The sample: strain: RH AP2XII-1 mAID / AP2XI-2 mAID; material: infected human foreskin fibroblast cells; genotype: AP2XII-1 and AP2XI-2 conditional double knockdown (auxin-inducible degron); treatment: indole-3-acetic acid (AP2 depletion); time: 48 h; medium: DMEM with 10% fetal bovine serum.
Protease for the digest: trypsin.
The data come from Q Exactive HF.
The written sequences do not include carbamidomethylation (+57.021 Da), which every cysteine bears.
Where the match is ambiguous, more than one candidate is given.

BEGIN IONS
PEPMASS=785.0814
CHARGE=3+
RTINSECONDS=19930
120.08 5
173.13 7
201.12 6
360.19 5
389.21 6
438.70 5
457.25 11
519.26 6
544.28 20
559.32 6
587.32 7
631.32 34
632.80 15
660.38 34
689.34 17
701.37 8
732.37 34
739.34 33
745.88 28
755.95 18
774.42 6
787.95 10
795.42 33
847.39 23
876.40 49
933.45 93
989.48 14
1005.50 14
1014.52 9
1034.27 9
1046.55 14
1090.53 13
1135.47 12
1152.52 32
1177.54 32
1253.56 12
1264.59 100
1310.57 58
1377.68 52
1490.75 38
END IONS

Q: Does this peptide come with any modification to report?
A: No modification to report.

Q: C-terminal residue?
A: Arginine (R)

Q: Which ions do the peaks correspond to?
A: 519.26 y5; 739.34 y7; 876.40 y8; 438.70 y8^2; 989.48 y9; 1090.53 y10; 1177.54 y11; 1264.59 y12; 632.80 y12^2; 1377.68 y13; 689.34 y13^2; 1490.75 y14; 745.88 y14^2; 795.42 y15^2; 201.12 b2; 173.13 a2; 360.19 int(PYV); 120.08 immonium F

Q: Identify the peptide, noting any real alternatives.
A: SLFGPYVVLLSSTIHGYEGTGR, almost certain

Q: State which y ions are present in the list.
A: y5, y7, y8, y9, y10, y11, y12, y13, y14 and y15.